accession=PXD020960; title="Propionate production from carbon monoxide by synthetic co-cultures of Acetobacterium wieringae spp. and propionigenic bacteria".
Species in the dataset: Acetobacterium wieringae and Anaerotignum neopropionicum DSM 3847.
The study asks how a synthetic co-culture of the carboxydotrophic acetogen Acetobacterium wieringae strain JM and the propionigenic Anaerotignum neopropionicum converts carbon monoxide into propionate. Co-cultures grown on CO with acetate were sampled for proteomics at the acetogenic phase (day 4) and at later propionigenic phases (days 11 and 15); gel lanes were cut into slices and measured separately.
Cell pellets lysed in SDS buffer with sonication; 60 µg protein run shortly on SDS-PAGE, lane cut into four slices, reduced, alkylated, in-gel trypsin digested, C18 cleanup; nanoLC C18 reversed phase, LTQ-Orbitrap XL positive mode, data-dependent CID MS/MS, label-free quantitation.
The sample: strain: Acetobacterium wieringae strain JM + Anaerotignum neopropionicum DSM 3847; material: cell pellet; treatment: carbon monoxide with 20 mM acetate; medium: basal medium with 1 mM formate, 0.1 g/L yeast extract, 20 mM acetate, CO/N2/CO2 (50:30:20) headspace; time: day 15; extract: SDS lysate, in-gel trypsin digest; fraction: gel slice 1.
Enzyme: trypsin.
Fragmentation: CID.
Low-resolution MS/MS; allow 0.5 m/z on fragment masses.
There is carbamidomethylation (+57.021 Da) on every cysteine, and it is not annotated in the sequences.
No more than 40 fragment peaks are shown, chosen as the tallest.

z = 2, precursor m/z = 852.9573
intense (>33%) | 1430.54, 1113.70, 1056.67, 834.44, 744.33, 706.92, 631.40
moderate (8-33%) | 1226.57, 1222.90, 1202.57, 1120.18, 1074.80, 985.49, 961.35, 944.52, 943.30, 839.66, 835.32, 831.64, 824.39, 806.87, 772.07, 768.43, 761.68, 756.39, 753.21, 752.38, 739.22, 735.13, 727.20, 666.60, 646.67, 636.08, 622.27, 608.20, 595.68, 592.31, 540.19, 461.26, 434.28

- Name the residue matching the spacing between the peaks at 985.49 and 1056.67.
  The difference is 71.18, which corresponds to alanine (A), residue mass 71.04.

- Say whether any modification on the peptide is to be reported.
  Modifications to report: none.

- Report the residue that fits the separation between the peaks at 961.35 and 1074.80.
  The gap comes to 113.45. The residue that fits is leucine or isoleucine (L/I), residue mass 113.08.

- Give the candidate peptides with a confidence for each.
  EYWIGAQILQDLGAK
Match confidence: 99%
Alternative assignments: none close

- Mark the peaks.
  706.92  y13²⁺
1113.70  y11
744.33  y7
631.40  y6
1056.67  y10
1430.54  b12
1074.80  b9
1202.57  b10
1226.57  y12
961.35  b8
592.31  b4
985.49  y9
461.26  b3-H2O